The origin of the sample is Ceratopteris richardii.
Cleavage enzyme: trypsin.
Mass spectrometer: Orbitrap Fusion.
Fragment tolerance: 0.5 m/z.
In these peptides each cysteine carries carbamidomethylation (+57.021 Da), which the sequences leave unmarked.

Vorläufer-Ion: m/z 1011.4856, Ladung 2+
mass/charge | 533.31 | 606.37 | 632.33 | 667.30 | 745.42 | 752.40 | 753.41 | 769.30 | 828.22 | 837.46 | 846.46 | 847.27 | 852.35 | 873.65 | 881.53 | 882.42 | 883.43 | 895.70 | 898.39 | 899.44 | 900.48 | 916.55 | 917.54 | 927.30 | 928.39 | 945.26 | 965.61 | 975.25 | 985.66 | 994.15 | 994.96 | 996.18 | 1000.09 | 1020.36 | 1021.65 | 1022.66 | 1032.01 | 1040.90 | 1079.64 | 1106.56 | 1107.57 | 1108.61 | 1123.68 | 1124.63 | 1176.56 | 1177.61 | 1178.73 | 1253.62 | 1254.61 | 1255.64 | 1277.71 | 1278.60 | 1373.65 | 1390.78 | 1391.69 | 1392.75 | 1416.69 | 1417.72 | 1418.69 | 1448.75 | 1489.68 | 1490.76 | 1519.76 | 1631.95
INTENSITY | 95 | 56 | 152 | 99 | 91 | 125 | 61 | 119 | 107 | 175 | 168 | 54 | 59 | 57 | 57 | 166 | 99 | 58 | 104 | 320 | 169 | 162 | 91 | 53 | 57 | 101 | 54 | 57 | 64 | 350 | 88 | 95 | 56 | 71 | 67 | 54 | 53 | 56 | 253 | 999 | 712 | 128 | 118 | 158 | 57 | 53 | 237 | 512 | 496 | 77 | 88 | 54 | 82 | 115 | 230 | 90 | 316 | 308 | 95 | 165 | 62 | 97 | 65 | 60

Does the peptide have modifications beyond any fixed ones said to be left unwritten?
No modification to report.

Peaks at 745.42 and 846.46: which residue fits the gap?
The gap is 101.04, which matches threonine (T), residue mass 101.05.

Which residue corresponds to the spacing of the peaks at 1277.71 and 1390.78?
The match is leucine or isoleucine (L/I): gap 113.07, residue mass 113.08.

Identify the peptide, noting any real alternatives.
YLNSQYFPYTIVEDNR - high, 99%

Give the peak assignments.
y4 (533.31) | b5 (606.37) | y5 (632.33) | y6 (745.42) | b6-NH3 (752.40) | b6-NH3 iso1 (753.41) | b6 (769.30) | y7 (846.46) | y7 iso1 (847.27) | y14++ (873.65) | b7-H2O (898.39) | b7-NH3 (899.44) | b7-NH3 iso1 (900.48) | b7 (916.55) | b7 iso1 (917.54) | y9 (1106.56) | y9 iso1 (1107.57) | b9 (1176.56) | b9 iso1 (1177.61) | y10 (1253.62) | y10 iso1 (1254.61) | b10 (1277.71) | b10 iso1 (1278.60) | b11-NH3 (1373.65) | b11 (1390.78) | y11 (1416.69) | y11 iso1 (1417.72) | b12 (1489.68)